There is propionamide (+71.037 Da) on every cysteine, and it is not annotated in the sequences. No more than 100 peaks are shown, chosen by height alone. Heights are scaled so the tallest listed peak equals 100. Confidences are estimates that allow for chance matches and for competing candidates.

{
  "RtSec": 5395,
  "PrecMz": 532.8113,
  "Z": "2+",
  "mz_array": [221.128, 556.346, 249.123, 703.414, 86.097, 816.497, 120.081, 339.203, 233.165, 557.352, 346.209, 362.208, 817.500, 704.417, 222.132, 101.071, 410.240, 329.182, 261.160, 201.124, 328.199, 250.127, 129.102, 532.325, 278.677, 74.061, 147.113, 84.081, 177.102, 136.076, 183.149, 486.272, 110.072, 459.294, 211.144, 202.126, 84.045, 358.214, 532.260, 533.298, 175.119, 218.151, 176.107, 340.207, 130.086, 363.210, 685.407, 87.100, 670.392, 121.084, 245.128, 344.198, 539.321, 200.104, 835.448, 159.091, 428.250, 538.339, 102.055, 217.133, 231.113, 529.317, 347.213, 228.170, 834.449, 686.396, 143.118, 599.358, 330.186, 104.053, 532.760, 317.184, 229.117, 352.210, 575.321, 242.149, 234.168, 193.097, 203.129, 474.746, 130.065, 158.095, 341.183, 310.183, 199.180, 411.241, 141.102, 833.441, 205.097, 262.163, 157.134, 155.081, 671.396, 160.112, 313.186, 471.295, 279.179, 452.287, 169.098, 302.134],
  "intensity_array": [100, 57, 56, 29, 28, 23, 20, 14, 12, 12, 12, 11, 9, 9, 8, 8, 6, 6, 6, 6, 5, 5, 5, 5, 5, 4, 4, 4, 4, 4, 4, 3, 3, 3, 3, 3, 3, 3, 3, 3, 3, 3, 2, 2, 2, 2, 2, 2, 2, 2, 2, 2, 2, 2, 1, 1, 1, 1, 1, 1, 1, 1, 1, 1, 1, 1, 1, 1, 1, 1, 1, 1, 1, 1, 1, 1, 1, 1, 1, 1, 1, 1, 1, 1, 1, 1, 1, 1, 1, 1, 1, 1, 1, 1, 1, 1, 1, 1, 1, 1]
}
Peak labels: 74.061 is a1, 84.045 is Q-NH3 immonium, 84.081 is K-NH3 immonium, 86.097 is L/I immonium, 87.100 is L/I immonium isotope, 101.071 is Q immonium, 120.081 is F immonium, 121.084 is F immonium isotope, 129.102 is y1-H2O, 130.086 is y1-NH3, 147.113 is y1, 183.149 is PI-CO internal, 200.104 is QA internal, 201.124 is y2-NH3, 211.144 is PI internal, 217.133 is FP-CO internal, 218.151 is y2, 221.128 is a2, 222.132 is a2 isotope, 231.113 is b2-H2O, 233.165 is FL-CO internal, 234.168 is FL-CO internal isotope, 242.149 is IQ internal, 245.128 is FP internal, 249.123 is b2, 250.127 is b2 isotope, 261.160 is FL internal, 262.163 is FL internal isotope, 278.677 is y5++, 279.179 is y5++ isotope, 313.186 is IQA internal, 328.199 is y3-H2O, 329.182 is y3-NH3, 330.186 is y3-NH3 isotope, 339.203 is PIQ internal, 340.207 is PIQ internal isotope, 344.198 is b3-H2O, 346.209 is y3, 347.213 is y3 isotope, 352.210 is y6++, 358.214 is LFP internal, 362.208 is b3, 363.210 is b3 isotope, 410.240 is PIQA internal, 411.241 is PIQA internal isotope, 459.294 is y4, 471.295 is LFPI internal, 486.272 is FPIQ internal, 539.321 is y5-NH3, 556.346 is y5, 557.352 is y5 isotope, 703.414 is y6, 704.417 is y6 isotope, 816.497 is y7, 817.500 is y7 isotope
Proposed sequence: TFLFPIQAK (prob. 0.99)
Molecular formula: C53H81N11O12; Precursor error: +1.3 ppm; Explained intensity: 89%; Stretches of unproven order: T1-F2

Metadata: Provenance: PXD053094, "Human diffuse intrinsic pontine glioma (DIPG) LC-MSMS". Sample species: Homo sapiens. The study examines how H3.3K27M oncohistones drive CREB5/ID1 expression to sustain stem-like states in diffuse intrinsic pontine glioma cells, and how CREB5 cooperates with BRG1. Flag-tag immunoprecipitation coupled with mass spectrometry was used to identify interaction partners of a Flag-tagged bait, compared with an empty-vector control. Peptides were generated by digestion with trypsin. Acquired on Q Exactive HF with HCD.